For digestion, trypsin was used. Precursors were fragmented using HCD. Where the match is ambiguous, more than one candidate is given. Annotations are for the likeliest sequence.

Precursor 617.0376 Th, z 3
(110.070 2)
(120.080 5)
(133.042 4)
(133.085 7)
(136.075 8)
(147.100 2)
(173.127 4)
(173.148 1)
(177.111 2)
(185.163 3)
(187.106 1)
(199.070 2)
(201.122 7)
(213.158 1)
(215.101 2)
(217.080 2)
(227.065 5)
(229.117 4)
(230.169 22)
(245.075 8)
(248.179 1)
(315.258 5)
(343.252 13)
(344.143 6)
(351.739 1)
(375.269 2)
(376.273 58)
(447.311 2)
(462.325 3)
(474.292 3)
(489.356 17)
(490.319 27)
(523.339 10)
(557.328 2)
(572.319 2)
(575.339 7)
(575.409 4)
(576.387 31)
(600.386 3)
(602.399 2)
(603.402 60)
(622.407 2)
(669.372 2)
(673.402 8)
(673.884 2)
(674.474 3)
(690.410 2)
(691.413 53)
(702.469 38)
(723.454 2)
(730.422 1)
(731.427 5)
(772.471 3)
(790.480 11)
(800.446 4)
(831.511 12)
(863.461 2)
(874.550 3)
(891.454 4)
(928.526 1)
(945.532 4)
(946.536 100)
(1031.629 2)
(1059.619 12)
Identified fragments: y1 (376.273); y2 (489.356); y3 (576.387); y4 (691.413); y5 (790.480); b1 (343.252); b2 (490.319); b3 (603.402); b4 (702.469); b5 (831.511); b6 (946.536); b7 (1059.619); y4-H2O (673.402); y5-H2O (772.471); b6-H2O (928.526); a1 (315.258); a2 (462.325); a3 (575.409); a4 (674.474); a7 (1031.629); internal SL-CO (173.127); internal LV-CO (185.163); internal VD-CO (187.106); internal SL (201.122); internal LV (213.158); internal VD (215.101); internal ED-CO (217.080); internal ED-H2O (227.065); internal VE (229.117); internal ED (245.075); internal VED (344.143); immonium F (120.080); whole tag (230.169)
First choice: [TMT6plex]-LFLVEDLVDSLK[TMT6plex]
Estimated confidence: 99%
Other possibilities: none in contention
Modified residues: a TMT 6/10/11-plex tag on the N-terminus and a TMT 6/10/11-plex tag on K12
Calculated mass: 1848.1014 Da
Precursor mass error: -5.6 ppm
Intensity explained: 85%
Backbone bonds with an ion: 11 of 11
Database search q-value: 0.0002